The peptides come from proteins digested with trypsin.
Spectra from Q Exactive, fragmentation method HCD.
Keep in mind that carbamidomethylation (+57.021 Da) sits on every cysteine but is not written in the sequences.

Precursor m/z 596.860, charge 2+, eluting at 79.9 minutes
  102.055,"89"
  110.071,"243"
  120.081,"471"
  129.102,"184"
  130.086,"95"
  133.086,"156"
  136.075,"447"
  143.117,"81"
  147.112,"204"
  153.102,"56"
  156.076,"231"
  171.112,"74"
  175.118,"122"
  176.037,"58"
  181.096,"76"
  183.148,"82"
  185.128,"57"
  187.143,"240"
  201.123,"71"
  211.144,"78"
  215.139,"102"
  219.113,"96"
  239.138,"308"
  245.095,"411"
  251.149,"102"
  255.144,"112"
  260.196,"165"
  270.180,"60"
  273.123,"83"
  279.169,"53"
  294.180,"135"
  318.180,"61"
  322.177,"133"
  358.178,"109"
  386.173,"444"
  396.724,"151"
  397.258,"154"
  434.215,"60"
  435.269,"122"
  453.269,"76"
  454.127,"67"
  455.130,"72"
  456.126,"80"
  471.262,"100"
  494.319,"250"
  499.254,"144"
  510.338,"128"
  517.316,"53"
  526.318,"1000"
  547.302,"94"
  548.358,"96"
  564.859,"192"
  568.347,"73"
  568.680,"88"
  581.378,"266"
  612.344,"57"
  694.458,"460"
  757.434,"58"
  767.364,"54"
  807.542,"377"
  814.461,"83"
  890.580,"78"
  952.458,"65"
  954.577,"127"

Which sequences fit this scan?
(+27.99)-LPM(+15.99)ILALHLK (90%)

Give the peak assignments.
147.112 [y1] | 260.196 [y2] | 397.258 [y3] | 510.338 [y4] | 581.378 [y5] | 694.458 [y6] | 807.542 [y7] | 954.577 [y8] | 526.318 [y9 2+] | 239.138 [b2] | 386.173 [b3] | 499.254 [b4] | 612.344 [b5] | 129.102 [y1-H2O] | 130.086 [y1-NH3] | 890.580 [y8-CH4SO] | 494.319 [y9-CH4SO 2+] | 322.177 [b3-CH4SO] | 211.144 [a2] | 358.178 [a3] | 471.262 [a4] | 564.859 [parent-CH4SO 2+] | 185.128 [internal LA] | 245.095 [internal PM(+15.99)] | 251.149 [internal LH] | 435.269 [internal LALH] | 110.071 [Imm-H]

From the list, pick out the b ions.
b2, b3, b4 and b5.